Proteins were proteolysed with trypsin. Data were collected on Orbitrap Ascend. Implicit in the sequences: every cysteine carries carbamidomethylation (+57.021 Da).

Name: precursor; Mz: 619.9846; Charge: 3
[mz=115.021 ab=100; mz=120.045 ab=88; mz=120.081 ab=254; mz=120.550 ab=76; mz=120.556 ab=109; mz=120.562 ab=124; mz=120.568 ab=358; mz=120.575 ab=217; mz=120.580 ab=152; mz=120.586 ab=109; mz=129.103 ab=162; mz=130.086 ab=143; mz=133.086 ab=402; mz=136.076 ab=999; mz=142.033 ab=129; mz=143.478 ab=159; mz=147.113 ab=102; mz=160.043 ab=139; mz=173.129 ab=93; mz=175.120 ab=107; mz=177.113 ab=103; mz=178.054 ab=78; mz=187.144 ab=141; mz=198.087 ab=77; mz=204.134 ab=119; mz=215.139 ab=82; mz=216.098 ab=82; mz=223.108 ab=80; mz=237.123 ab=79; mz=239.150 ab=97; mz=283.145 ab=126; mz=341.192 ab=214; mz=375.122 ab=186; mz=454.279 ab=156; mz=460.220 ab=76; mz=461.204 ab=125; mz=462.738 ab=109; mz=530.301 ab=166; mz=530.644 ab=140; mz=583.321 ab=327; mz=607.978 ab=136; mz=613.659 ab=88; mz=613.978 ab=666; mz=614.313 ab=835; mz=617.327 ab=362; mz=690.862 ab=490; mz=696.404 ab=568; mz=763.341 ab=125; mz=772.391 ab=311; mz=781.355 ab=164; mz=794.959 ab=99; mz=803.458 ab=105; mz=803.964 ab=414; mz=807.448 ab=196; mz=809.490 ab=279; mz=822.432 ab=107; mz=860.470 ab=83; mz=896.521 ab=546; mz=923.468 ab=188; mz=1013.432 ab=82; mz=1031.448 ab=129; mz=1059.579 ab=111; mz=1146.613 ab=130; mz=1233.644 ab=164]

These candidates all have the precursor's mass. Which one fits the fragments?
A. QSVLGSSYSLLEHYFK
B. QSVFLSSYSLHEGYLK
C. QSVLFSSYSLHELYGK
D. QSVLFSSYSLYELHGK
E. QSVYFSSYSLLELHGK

Which one? E, QSVYFSSYSLLELHGK. Matching the b and y ions to the spectrum gives 3 for A, 3 for B, 4 for C, 7 for D and 16 for E.

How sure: 0.99
Matched peaks:
120.081 imm. F
129.103 y1-H2O
130.086 y1-NH3
136.076 imm. Y
147.113 y1
198.087 b2-H2O
204.134 y2
216.098 b2
341.192 y3
454.279 y4
460.220 b4-H2O
461.204 b4-NH3
530.301 y9++
583.321 y5
613.978 p-H2O+++
614.313 p-NH3+++
617.327 y11++
690.862 y12++
696.404 y6
772.391 y13++
781.355 b7-H2O
809.490 y7
896.521 y8
1031.448 b9-H2O
1059.579 y9
1146.613 y10
1233.644 y11